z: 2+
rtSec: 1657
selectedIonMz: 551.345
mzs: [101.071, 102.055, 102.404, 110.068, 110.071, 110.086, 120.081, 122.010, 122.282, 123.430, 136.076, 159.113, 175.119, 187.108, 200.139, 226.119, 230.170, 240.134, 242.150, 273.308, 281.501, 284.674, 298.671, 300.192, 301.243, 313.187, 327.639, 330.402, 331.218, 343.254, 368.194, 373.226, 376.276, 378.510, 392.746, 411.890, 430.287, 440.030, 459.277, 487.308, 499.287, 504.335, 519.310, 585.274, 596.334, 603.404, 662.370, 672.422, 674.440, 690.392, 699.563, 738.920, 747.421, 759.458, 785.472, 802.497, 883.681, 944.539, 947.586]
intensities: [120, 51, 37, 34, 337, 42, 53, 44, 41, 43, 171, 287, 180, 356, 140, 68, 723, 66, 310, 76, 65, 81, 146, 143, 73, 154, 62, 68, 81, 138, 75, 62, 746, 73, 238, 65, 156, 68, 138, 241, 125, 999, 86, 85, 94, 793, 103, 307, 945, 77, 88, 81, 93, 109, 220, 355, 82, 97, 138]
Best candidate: SVIQAVQK(+229.16) (prob. 0.50); SVLQAVQK(+229.16) (prob. 0.50)
These differ only by I and L, which have the same mass.
Precursor neutral mass: 1100.675 Da
Explained peaks under the best match:
mz,ion
101.071,immonium Q
159.113,a2
187.108,b2
230.170,tag ion
242.150,int. IQ
300.192,b3
313.187,int. IQA
376.276,y1
487.308,y2-17
499.287,b5
504.335,y2
603.404,y3
674.440,y4
785.472,y5-17
802.497,y5

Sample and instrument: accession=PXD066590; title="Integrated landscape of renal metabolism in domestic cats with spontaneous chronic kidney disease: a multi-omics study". This sample is of Felis catus origin. Recorded for this sample: material: kidney medulla. The protein sample was treated with trypsin for digestion. Measurements were performed with Orbitrap Fusion Lumos as the instrument.